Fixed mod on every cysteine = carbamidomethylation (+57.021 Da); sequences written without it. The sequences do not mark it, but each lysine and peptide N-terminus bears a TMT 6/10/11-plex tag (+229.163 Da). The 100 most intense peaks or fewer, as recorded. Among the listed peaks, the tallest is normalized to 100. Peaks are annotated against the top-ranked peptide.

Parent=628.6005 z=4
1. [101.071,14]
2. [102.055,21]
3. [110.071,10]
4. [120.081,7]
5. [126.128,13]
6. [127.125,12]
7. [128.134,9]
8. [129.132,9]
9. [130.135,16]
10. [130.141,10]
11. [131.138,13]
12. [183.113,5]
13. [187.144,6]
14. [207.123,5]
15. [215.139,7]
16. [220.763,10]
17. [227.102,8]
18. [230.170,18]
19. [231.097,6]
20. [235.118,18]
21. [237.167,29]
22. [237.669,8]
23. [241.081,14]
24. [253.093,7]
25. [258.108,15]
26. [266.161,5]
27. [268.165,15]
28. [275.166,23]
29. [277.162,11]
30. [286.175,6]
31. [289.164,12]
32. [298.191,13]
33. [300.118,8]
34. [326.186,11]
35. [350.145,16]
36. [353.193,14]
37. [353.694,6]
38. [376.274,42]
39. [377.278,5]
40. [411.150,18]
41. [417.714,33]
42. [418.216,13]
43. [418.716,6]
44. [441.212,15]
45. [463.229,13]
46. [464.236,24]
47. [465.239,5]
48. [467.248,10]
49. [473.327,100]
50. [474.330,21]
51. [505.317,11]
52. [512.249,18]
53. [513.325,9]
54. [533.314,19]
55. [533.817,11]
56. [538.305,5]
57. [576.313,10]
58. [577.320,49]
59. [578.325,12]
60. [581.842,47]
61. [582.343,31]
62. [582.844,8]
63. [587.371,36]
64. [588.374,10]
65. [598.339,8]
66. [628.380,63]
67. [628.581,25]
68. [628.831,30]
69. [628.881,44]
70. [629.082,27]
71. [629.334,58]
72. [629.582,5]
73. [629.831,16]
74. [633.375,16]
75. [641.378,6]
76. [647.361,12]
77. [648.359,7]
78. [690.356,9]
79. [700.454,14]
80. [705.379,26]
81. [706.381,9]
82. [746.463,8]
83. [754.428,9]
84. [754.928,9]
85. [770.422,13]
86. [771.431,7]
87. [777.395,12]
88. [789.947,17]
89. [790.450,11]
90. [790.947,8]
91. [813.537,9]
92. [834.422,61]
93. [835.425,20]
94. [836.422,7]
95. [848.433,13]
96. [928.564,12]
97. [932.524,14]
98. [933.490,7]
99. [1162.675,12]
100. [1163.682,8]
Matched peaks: 101.07 imm. Q, 102.06 imm. E, 110.07 imm. H, 126.13 reporter, 127.13 reporter, 128.13 reporter, 129.13 reporter, 130.14 reporter, 130.14 reporter, 131.14 reporter, 187.14 int. TL-CO, 207.12 int. PH-CO, 215.14 int. TL, 230.17 cleaved tag, 235.12 int. PH, 237.17 y2²⁺, 237.67 y2²⁺ M+1, 253.09 int. HD, 258.11 int. QE, 268.17 int. ATL-H2O, 286.18 int. ATL, 350.15 int. PHD, 376.27 y1, 377.28 y1 M+1, 463.23 int. PHDL, 464.24 b2, 465.24 b2 M+1, 473.33 y2, 474.33 y2 M+1, 513.33 b3-CH4SO, 533.31 y7²⁺, 533.82 y7²⁺ M+1, 576.31 int. PHDLI, 577.32 b3, 578.33 b3 M+1, 581.84 y8²⁺, 582.34 y8²⁺ M+1, 582.84 y8²⁺ M+2, 587.37 y3, 588.37 y3 M+1, 641.38 b4-CH4SO, 647.36 y9²⁺, 690.36 int. PHDLIN, 700.45 y4, 705.38 b4, 706.38 b4 M+1, 754.43 y11²⁺, 754.93 y11²⁺ M+1, 770.42 b5-CH4SO, 771.43 b5-CH4SO M+1, 789.95 y12²⁺, 790.45 y12²⁺ M+1, 790.95 y12²⁺ M+2, 813.54 y5, 834.42 b5, 835.43 b5 M+1, 836.42 b5 M+2, 928.56 y6, 933.49 b6, 1162.68 y8, 1163.68 y8 M+1
Possible peptides:
1. M[Oxidation]SLQEVATLMPHDLINPK - 99%
Modifications: oxidation on M1; Chemical formula: C105[13C]8H189N25[15N]2O32S2; Mass error: +3.4 ppm; Bonds covered: 15 of 17; Protein match: DNA-directed RNA polymerase subunit beta (rpoB, A0ABX6NLD5); Location: 478-495; Residues whose order the peaks leave open: M1-S2, T8-L9

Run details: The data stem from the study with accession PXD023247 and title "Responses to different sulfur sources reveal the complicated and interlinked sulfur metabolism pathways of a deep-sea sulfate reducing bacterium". The sample under study is from Oceanidesulfovibrio marinus. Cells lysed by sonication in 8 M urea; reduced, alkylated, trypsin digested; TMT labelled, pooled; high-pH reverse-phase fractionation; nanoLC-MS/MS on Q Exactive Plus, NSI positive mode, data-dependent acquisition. Protease: trypsin. Fragmentation: HCD; instrument: Q Exactive Plus.